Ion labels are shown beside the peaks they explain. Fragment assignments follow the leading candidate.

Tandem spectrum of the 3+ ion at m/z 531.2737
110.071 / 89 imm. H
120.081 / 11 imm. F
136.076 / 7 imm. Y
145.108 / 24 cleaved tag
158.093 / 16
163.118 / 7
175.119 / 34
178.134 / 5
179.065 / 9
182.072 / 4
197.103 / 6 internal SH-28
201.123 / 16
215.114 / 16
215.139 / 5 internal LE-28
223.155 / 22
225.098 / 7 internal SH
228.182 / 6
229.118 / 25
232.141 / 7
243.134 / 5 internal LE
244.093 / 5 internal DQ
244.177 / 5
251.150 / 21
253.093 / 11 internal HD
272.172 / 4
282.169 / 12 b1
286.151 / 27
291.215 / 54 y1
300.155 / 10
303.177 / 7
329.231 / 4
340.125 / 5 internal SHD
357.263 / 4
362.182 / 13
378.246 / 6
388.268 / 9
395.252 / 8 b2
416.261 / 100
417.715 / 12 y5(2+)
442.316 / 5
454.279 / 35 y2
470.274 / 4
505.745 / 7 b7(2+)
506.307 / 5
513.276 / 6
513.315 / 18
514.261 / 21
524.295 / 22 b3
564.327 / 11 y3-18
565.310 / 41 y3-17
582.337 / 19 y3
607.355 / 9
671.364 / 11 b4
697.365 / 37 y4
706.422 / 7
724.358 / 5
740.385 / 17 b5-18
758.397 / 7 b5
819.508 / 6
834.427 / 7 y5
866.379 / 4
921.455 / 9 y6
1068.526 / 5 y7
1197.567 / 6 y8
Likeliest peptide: [+144.1021]-HLEFSHDQYK[+144.1021] (prob. 99%)
Formula: C67[13C]6H106N18[15N]2O20 | Calculated mass: 1590.8034 Da | Precursor mass error: -2.6 ppm | Intensity explained: 51% | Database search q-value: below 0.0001 | Source protein: N-acetylneuraminate-9-phosphate synthase (Nans, Q99J77) | Position in protein: 87-96 | Measured neutral mass: 1590.799 Da | Residues whose order the peaks leave open: none

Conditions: Organism(s): Mus musculus. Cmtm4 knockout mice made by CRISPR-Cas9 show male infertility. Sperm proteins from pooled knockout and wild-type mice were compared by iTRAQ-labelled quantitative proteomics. Experimental condition: material: sperm; itraq mix: Cmtm4 knockout and wild type. Peptides were generated by digestion with trypsin. The instrument was Q Exactive.